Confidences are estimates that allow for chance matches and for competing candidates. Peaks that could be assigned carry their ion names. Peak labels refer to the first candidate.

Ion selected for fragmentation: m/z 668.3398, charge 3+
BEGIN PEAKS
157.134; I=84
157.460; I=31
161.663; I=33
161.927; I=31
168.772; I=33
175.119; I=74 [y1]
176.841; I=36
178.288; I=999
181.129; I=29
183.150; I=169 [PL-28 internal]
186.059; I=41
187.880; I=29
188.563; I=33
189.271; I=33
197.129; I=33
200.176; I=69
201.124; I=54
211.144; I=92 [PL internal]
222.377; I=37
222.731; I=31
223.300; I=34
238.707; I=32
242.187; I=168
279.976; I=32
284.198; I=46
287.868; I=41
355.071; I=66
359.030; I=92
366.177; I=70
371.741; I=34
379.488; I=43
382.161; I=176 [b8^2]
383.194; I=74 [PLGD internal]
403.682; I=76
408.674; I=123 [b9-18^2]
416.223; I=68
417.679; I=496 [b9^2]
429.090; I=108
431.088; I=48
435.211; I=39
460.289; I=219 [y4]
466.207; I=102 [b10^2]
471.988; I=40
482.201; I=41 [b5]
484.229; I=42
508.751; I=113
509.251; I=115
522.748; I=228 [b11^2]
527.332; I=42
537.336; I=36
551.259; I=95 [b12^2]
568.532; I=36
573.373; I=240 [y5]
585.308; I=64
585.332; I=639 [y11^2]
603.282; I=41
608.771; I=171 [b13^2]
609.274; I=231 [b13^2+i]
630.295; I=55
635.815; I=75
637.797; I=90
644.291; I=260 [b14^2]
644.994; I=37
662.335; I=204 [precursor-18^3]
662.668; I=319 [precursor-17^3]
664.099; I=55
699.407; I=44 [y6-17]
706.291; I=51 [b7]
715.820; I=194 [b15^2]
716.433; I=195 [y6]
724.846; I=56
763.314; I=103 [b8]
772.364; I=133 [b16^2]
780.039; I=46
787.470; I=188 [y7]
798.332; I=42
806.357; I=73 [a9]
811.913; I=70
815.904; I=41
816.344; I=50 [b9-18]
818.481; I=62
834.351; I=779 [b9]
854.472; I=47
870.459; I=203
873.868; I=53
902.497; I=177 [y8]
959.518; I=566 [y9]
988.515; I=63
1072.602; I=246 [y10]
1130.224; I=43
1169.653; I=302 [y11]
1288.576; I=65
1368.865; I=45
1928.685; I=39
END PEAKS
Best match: AGTHDSHGAPLGDAE[Methyl]IALTR - 90%
PTMs: methylation on E15
Elemental formula: C84H135N27O30
Theoretical neutral mass: 2001.9868 Da
Precursor error: +5.4 ppm
Bond coverage: 12 of 19
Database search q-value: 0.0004
Organism: Escherichia coli
Observed mass: 2001.998 Da
Residues the ladder does not order: A1-D5, S6-H7, A17-T19

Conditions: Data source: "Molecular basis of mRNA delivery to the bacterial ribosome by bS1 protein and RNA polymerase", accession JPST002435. Material from Escherichia coli was analysed. Recorded for this sample: fraction: peptide SEC fraction 8. Proteins were cut into peptides with trypsin. The peptide ions were fragmented by HCD; the mass spectrometer was Orbitrap Fusion Lumos.